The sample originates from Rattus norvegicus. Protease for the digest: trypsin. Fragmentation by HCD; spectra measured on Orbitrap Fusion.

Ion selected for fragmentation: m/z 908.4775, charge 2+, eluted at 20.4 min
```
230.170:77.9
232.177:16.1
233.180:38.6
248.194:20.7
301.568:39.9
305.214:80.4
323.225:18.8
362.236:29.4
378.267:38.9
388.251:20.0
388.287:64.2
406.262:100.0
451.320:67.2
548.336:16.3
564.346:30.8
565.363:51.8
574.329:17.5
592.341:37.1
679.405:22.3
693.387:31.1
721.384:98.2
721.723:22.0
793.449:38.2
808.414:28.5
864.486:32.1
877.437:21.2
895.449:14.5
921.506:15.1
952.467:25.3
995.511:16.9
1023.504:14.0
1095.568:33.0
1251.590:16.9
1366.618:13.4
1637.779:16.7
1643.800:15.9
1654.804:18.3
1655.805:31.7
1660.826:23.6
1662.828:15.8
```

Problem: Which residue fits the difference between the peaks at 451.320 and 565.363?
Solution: The residue mass of asparagine (N) is 114.043, which matches the gap of 114.043.

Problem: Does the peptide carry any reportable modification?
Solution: Yes, the peptide bears a TMTpro tag on the N-terminus and a TMTpro tag on K11.

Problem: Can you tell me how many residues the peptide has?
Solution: It has 11 residues.

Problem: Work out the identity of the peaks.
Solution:
y(1) +K[TMTpro] 451.320
y(2) +N 565.363
y(3) +N 679.405
y(4) +N 793.449
y(5) +A 864.486
y(6) +G 921.506
y(8) +SS 1095.568
b(1) +[TMTpro]-T 406.262
b(2) +W 592.341
b(3) +E 721.384
b(4) +S 808.414
b(5) +S 895.449
b(6) +G 952.467
b(7) +A 1023.504
b(9) +NN 1251.590
y(2)-NH3 548.336
b(2)-H2O 574.329
b(5)-H2O 877.437
a(1) 378.267
a(2) 564.346
a(3) 693.387
a(7) 995.511
tag ion 305.214

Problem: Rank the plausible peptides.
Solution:
#1 [TMTpro]-TWESSGANNNK[TMTpro]: secure, 99%

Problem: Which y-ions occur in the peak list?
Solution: y1, y2, y3, y4, y5, y6 and y8.

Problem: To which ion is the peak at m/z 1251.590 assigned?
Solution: That's b(9) at m/z 1251.590, in other words the first 9 residues (TWESSGANN), charge 1+.

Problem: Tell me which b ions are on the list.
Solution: b1, b2, b3, b4, b5, b6, b7 and b9.

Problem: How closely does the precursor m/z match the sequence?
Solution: m/z (calc) = 908.4777; error = -0.2 ppm.